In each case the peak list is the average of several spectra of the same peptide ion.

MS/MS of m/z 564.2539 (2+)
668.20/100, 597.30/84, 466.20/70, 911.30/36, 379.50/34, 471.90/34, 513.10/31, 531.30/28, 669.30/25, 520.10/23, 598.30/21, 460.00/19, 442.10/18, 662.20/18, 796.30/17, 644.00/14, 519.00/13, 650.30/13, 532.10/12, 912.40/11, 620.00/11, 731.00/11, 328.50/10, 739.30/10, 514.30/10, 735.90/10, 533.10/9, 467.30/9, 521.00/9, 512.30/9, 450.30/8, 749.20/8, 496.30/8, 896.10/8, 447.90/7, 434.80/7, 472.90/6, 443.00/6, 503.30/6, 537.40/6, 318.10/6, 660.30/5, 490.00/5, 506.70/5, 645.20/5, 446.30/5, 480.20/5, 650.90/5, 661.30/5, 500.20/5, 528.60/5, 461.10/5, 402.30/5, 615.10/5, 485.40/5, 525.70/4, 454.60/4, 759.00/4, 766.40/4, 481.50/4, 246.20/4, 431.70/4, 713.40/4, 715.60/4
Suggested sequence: TLNMAMSGM(+15.99)R (fairly high, 90%)
Theoretical neutral mass: 1126.4933 Da
Intensity explained: 51%
From protein: Transcription-repair-coupling factor (mfd, P30958)
Species: Escherichia coli
Ions assigned: {"379.50": "y(3)", "442.10": "b(4)-H2O", "443.00": "b(4)-H2O 13C", "460.00": "b(4)", "461.10": "b(4) 13C", "466.20": "y(4)", "467.30": "y(4) 13C", "503.30": "a(5)", "531.30": "b(5)", "597.30": "y(5)", "598.30": "y(5) 13C", "650.30": "y(6)-H2O", "662.20": "b(6)", "668.20": "y(6)", "669.30": "y(6) 13C", "749.20": "b(7)"}

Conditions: Material from Escherichia coli was analysed. The fragmentation method was CID. MS2 resolution: low (0.5 m/z tolerance).